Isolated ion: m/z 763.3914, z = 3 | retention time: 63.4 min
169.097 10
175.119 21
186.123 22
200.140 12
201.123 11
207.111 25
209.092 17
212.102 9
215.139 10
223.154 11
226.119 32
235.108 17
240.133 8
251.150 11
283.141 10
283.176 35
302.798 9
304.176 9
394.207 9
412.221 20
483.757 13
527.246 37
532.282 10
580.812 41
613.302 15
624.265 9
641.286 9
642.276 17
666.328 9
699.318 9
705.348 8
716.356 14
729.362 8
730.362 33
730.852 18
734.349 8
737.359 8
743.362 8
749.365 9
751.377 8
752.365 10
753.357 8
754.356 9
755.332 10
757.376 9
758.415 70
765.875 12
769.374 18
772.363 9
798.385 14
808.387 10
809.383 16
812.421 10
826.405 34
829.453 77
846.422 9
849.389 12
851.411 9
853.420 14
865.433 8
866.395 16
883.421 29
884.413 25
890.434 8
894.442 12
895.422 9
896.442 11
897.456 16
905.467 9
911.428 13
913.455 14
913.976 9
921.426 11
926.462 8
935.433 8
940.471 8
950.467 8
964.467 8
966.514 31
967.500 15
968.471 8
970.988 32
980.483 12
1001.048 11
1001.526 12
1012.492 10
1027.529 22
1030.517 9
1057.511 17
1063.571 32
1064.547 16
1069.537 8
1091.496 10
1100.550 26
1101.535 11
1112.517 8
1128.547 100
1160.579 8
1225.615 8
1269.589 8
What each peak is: 175.119 [y1]; 758.415 [y8]; 829.453 [y9]; 966.514 [y10]; 483.757 [y10^2+]; 1063.571 [y11]; 532.282 [y11^2+]; 580.812 [y12^2+]; 970.988 [y19^2+]; 1027.529 [y20^2+]; 235.108 [b2]; 853.420 [b7]; 1057.511 [b9]; 1128.547 [b10]; 613.302 [b11^2+]; 730.362 [b13^2+]; 765.875 [b14^2+]; 851.411 [b17^2+]; 812.421 [y9-17]; 1100.550 [y21-17^2+]; 207.111 [a2]; 169.097 [int(AP)]; 226.119 [int(GAP)]; 304.176 [int(FR)]
Best match: AYIDSFRFGAPPHAGGGIGLER
Match confidence: high, 99%
Other candidates: -
PTMs: none
Chemical formula: C104H154N30O29
Backbone bonds with an ion: 11 of 21
Protein: Aspartate--tRNA ligase, cytoplasmic (Dars1, Q922B2)
Position in protein: 454-475
Order not fixed by the main ion series: A1-Y2, D4-R7, F8-G9, I18-E21

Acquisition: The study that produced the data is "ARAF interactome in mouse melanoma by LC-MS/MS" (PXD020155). Organism: Mus musculus. NP40 lysis; anti-ARAF immunoprecipitation with protein-A magnetic beads; on-bead trypsin/LysC digestion; C18 StageTip desalting; nanoLC on a 50 cm C18 column; Q Exactive HF-X, data-dependent top-20 HCD, label-free. Recorded for this sample: strain: NRAS-mutated mouse melanoma cells; material: cultured melanoma cells; medium: HAM F-12 with 10% fetal bovine serum; extract: anti-ARAF immunoprecipitation, on-bead tryptic digest. Digestion of the proteins employed trypsin. Mass spectrometer: Q Exactive HF-X. Fragmentation method: HCD.